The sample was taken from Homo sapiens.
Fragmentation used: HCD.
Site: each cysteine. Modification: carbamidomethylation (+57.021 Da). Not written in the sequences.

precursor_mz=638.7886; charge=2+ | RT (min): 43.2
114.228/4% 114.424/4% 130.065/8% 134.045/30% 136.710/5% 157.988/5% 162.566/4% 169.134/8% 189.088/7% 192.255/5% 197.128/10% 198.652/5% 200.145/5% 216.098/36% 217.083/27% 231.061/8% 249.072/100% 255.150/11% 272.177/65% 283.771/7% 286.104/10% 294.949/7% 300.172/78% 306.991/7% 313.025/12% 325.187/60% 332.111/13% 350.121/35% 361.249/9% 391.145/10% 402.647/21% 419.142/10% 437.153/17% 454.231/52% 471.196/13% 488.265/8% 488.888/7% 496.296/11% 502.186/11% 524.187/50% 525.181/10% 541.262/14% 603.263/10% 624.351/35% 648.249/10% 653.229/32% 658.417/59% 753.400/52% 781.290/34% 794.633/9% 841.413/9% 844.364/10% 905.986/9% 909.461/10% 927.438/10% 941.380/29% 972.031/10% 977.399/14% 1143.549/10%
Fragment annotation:
134.045,y1
249.072,y2
350.121,y3
437.153,y4
524.187,y5
653.229,y6
781.290,y7
977.399,y9
300.172,b2
496.296,b4
624.351,b5
753.400,b6
1143.549,b10
231.061,y2-H2O
332.111,y3-H2O
419.142,y4-H2O
909.461,b8-H2O
272.177,a2
169.134,PV-CO internal
189.088,ST internal
197.128,PV internal
217.083,ES internal
325.187,PVQ internal
391.145,SSTD internal
454.231,PVQE internal
541.262,PVQES internal
Possible sequences:
* WLPVQESSTDD [99%]
PTMs: none
Chemical formula: C55H81N13O22
Intensity explained: 68%
Protein match: Signal peptidase complex subunit 1 (SPCS1, Q9Y6A9)
Position in protein: 144-154
Stretches of unproven order: W1-L2, P3-V4